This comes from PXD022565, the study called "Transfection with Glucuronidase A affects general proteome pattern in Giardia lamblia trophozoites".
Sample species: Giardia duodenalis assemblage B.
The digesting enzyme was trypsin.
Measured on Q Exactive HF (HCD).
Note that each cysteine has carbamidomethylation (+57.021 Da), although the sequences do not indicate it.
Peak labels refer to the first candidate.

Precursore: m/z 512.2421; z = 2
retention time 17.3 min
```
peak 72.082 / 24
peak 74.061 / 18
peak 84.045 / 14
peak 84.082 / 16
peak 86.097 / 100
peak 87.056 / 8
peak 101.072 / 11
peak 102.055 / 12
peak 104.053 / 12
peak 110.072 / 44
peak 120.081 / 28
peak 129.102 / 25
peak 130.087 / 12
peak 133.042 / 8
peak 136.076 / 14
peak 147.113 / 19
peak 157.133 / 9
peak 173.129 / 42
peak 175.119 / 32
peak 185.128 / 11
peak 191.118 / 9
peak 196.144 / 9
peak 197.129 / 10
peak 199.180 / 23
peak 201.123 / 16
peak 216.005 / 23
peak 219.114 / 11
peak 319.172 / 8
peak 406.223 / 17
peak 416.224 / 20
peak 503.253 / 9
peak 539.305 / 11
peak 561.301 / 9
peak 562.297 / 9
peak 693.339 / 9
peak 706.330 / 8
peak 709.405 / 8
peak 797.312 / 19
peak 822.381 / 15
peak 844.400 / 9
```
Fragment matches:
147.113 → y1 +K
797.312 → y6
129.102 → y1-H2O
130.087 → y1-NH3
199.180 → a2
84.045 → imm. Q-NH3
84.082 → imm. K-NH3
86.097 → imm. L/I
101.072 → imm. Q
104.053 → imm. M
133.042 → imm. C(cam)
Ranking: {"IICQCAMK": 0.90}
Calculated monoisotopic mass: 1022.4711 Da
Bond coverage: 2 of 7
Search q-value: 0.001